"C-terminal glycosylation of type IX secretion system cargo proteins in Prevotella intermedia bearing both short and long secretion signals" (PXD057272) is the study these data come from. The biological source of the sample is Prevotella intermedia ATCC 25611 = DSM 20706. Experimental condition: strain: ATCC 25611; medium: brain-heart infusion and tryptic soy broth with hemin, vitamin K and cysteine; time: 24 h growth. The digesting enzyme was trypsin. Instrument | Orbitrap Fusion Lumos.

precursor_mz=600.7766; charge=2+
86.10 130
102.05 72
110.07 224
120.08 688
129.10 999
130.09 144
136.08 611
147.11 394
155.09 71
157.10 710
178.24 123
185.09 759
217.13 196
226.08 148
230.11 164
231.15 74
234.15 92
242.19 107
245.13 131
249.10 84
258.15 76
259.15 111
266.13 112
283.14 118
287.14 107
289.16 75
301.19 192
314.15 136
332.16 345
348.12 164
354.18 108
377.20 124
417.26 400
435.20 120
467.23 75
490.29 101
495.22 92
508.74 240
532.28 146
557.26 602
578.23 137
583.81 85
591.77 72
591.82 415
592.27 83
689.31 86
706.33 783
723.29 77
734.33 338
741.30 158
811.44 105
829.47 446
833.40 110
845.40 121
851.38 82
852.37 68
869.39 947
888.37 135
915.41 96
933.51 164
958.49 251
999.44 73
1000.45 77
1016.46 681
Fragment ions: 129.10 (y1-H2O); 869.39 (y6); 706.33 (y5); 185.09 (b2); 157.10 (a2); 120.08 (imm. F); 1016.46 (y7); 136.08 (imm. Y); 557.26 (y8²⁺); 417.26 (y3); 147.11 (y1); 332.16 (b3); 508.74 (y7²⁺); 217.13 (internal PF-CO); 532.28 (y4); 130.09 (y1-NH3); 314.15 (b3-H2O); 245.13 (internal PF); 435.20 (y6²⁺); 495.22 (b4); 689.31 (y5-NH3); 592.27 (parent-NH3²⁺); 851.38 (y6-H2O); 1000.45 (y7-NH3 iso1); 467.23 (a4); 999.44 (y7-NH3); 591.77 (parent-H2O²⁺); 852.37 (y6-NH3)
Call: SPFYC[+71.0371]DNRK
Match probability: 90%
Modified residues: propionamide on C5; Theoretical neutral mass: 1199.5393 Da; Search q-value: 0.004; From protein: Orotate phosphoribosyltransferase (pyrE, A0A2G9IHA2); Measured neutral mass: 1199.539 Da